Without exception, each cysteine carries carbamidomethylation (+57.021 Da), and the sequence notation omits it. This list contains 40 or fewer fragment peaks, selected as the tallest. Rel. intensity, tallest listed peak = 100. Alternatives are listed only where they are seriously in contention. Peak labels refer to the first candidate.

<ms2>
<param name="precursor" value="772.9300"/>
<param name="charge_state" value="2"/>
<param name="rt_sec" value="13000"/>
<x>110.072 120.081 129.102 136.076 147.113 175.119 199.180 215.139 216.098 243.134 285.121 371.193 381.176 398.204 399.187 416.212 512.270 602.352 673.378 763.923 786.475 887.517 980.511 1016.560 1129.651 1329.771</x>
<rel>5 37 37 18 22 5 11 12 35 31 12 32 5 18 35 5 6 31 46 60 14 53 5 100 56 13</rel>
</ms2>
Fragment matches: 147.113 y1+ +K | 602.352 y6+ | 673.378 y7+ +A | 786.475 y8+ +L | 887.517 y9+ +T | 1016.560 y10+ +E | 1129.651 y11+ +I | 1329.771 y13+ +SL | 216.098 b2+ +QS | 416.212 b4+ +SL | 129.102 y1-H2O+ | 285.121 b3-H2O+ | 398.204 b4-H2O+ | 399.187 b4-NH3+ | 512.270 b5-NH3+ | 763.923 parent-H2O++ | 215.139 TL internal | 243.134 IE internal
Sequence: QSSLIETLAGLDAVK
Assignment confidence: confident
Molecular formula: C67H117N17O24 | Theoretical neutral mass: 1543.8457 Da | Precursor mass error: -0.2 ppm | Explained intensity: 83% | Backbone bonds with an ion: 8 of 14 | Protein's organism: Pseudomonas putida | Observed mass: 1543.845 Da

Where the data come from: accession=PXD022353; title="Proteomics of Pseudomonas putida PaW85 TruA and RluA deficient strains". The sample was prepared from Pseudomonas putida KT2440. The sample: strain: PaW85 (KT2440 isogenic); material: whole cells; genotype: truA deletion; medium: M9 glucose + casamino acids; time: mid-log phase. The protease here was trypsin. Instrument used: LTQ Orbitrap XL.